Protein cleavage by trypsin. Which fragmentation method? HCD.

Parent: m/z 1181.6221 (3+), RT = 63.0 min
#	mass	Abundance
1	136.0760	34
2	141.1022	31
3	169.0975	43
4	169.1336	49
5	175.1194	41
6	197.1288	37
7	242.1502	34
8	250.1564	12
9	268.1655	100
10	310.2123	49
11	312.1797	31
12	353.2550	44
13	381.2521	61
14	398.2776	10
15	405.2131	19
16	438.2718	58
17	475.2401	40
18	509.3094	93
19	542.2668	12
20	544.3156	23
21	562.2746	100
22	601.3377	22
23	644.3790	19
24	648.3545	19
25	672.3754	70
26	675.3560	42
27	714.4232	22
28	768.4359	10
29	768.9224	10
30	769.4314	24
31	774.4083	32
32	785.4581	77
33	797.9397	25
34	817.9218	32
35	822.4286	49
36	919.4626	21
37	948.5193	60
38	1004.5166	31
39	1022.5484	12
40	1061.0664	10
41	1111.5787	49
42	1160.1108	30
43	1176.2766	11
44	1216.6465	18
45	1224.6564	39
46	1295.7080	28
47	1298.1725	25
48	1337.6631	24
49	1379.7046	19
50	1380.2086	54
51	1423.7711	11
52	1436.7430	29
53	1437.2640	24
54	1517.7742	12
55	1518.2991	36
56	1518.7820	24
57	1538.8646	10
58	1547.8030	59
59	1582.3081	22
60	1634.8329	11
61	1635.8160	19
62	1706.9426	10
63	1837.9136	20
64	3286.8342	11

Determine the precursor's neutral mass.
The neutral mass is 3541.844 Da, from (m/z − 1.00728) × 3.

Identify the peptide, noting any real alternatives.
APVLQYLYYLAQIGIAMSPLSNNSLFLSYHR
Confidence in the match: 95%

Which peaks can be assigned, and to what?
- 175.1194: y1+ +R
- 312.1797: y2+ +H
- 475.2401: y3+ +Y
- 562.2746: y4+ +S
- 675.3560: y5+ +L
- 822.4286: y6+ +F
- 1022.5484: y8+ +SL
- 1337.6631: y11+ +SNN
- 1547.8030: y13+ +PL
- 774.4083: y13++
- 1634.8329: y14+ +S
- 817.9218: y14++
- 1160.1108: y21++
- 1216.6465: y22++ +L
- 1298.1725: y23++ +Y
- 1379.7046: y24++ +Y
- 1517.7742: y26++ +YL
- 169.0975: b2+ +AP
- 268.1655: b3+ +V
- 381.2521: b4+ +L
- 509.3094: b5+ +Q
- 672.3754: b6+ +Y
- 785.4581: b7+ +L
- 948.5193: b8+ +Y
- 1111.5787: b9+ +Y
- 1224.6564: b10+ +L
- 1295.7080: b11+ +A
- 1423.7711: b12+ +Q
- 1706.9426: b15+ +IGI
- 1004.5166: y8-H2O+
- 250.1564: b3-H2O+
- 768.4359: b7-NH3+
- 141.1022: a2+
- 353.2550: a4+
- 644.3790: a6+
- 169.1336: internal PV-CO
- 197.1288: internal PV
- 242.1502: internal LQ
- 310.2123: internal PVL
- 405.2131: internal LQY
- 438.2718: internal PVLQ
- 601.3377: internal PVLQY
- 714.4232: internal PVLQYL
- 136.0760: imm. Y
- 1380.2086: y24++ isotope